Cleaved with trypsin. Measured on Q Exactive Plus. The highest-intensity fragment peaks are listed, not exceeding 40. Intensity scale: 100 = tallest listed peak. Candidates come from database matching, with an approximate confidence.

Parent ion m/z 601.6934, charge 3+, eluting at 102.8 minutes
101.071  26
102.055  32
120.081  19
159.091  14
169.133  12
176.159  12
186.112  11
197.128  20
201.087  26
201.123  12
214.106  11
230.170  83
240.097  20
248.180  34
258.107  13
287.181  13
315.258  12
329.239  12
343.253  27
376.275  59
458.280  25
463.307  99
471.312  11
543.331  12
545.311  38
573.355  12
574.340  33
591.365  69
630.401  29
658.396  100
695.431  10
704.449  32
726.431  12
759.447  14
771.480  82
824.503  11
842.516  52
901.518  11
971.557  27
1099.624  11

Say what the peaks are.
imm(Q) at 101.071; imm(E) at 102.055; int. AE at 201.087; int. SL at 201.123; whole tag at 230.170; int. EQ-H2O at 240.097; int. EQ at 258.107; y3-H2O++ at 287.181; a1 at 315.258; b1 at 343.253; y1 at 376.275; b2 at 458.280; y2 at 463.307; b3 at 545.311; y3-H2O at 573.355; y3-NH3 at 574.340; y3 at 591.365; a4 at 630.401; b4 at 658.396; y4 at 704.449; b5 at 771.480; b6-H2O at 824.503; b6 at 842.516; b7 at 971.557; b8 at 1099.624

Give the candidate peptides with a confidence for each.
[+229.1629]-LDSLLAEQLQSK[+229.1629] [99%]

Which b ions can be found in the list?
b1, b2, b3, b4, b5, b6, b7 and b8.